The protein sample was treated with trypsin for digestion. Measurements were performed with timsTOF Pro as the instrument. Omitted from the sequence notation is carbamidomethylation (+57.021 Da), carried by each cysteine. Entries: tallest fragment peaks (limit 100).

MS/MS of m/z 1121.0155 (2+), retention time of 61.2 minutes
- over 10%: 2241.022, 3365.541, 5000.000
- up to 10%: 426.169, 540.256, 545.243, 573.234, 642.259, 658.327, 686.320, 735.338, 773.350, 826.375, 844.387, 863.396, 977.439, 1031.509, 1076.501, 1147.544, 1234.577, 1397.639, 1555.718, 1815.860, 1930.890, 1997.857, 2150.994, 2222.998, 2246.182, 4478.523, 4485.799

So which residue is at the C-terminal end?
Residue: lysine (K).

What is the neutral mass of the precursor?
(m/z − 1.00728) × 2 = 2240.016 Da.

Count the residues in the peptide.
Length: 19 residues.

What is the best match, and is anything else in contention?
YFDFLSAYSAVNQGHCHPK
Probability correct: 99%

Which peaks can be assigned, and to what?
y6 at 735.338 | y7 at 863.396 | y8 at 977.439 | y9 at 1076.501 | y10 at 1147.544 | y11 at 1234.577 | y12 at 1397.639 | y14 at 1555.718 | y16 at 1815.860 | y17 at 1930.890 | b3 at 426.169 | b4 at 573.234 | b5 at 686.320 | b6 at 773.350 | b7 at 844.387 | b17 at 1997.857 | b7-H2O at 826.375 | a4 at 545.243 | a5 at 658.327 | prec at 2241.022

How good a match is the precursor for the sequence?
Calculated m/z: 1121.0127; error: +2.5 ppm.